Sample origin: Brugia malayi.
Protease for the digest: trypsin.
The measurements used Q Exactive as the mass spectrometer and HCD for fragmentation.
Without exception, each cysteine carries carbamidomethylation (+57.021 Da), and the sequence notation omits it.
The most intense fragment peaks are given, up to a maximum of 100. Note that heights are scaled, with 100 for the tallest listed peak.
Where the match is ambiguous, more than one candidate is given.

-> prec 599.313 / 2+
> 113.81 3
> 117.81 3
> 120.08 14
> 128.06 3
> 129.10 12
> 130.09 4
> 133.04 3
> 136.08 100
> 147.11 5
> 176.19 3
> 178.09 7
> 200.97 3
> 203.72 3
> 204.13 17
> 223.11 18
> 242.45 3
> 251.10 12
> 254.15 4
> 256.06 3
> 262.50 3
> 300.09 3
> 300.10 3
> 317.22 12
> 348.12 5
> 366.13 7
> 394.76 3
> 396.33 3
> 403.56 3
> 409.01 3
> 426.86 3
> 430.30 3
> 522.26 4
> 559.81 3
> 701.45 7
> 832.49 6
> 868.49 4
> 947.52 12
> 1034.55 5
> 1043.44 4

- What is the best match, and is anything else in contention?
  * YSDMGTIIIGK [firm]

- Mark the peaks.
  Imm-Y 136.08
a2 223.11
y2 204.13
y9 947.52
y1-18 129.10
y3 317.22
b2 251.10
y7 701.45
b3 366.13
y8 832.49
b3-18 348.12
y10 1034.55
y1 147.11
y1-17 130.09
y4 430.30

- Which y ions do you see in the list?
  y1, y2, y3, y4, y7, y8, y9 and y10.